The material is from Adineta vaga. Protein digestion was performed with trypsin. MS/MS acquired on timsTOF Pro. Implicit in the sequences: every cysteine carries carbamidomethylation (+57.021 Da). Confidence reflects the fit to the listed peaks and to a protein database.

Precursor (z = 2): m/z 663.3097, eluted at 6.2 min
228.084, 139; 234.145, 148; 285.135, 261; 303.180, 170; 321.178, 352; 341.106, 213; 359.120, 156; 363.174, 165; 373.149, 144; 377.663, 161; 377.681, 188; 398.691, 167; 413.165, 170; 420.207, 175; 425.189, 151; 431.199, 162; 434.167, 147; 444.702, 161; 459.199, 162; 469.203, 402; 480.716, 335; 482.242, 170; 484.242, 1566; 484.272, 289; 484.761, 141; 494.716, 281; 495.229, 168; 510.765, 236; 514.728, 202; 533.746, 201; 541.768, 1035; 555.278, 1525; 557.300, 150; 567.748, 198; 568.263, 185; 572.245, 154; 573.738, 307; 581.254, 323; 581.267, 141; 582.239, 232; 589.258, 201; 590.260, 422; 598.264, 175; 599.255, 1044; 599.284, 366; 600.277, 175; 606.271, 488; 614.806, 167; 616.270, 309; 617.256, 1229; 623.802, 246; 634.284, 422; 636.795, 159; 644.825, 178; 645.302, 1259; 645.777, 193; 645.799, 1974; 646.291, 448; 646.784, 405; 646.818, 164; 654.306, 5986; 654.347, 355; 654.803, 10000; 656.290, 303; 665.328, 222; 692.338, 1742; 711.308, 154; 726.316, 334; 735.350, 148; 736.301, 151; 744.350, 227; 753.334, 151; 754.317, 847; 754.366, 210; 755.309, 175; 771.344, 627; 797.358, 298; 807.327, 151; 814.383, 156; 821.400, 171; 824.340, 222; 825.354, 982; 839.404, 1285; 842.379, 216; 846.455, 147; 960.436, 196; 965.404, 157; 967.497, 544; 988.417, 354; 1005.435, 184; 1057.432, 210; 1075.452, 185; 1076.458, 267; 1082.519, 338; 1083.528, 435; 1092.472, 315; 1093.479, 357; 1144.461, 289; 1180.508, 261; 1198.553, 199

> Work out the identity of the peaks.
y2 +SK at 234.145 | y3 +S at 321.178 | y4 +Y at 484.242 | y5 +A at 555.278 | y6 +H at 692.338 | y7 +F at 839.404 | y7^2 at 420.207 | y8 +K at 967.497 | y9 +D at 1082.519 | y9^2 at 541.768 | y10^2 +D at 599.284 | b3 +QDD at 359.120 | b5 +KF at 634.284 | b6 +H at 771.344 | b7 +A at 842.379 | b8 +Y at 1005.435 | b9 +S at 1092.472 | b10^2 +S at 590.260 | y7-H2O at 821.400 | b3-H2O at 341.106 | b4-H2O at 469.203 | b5-H2O at 616.270 | b5-NH3 at 617.256 | b6-H2O at 753.334 | b6-NH3 at 754.317 | b6-NH3^2 at 377.663 | b7-NH3 at 825.354 | b8-NH3 at 988.417 | b8-NH3^2 at 494.716 | b9-NH3 at 1075.452 | b10-H2O^2 at 581.254 | a7 at 814.383 | parent-H2O^2 at 654.306 | parent-NH3^2 at 654.803 | internal-FH at 285.135 | internal-HAYS at 459.199 | y9 13C at 1083.528 | b9 13C at 1093.479

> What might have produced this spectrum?
QDDKFHAYSSK [99%]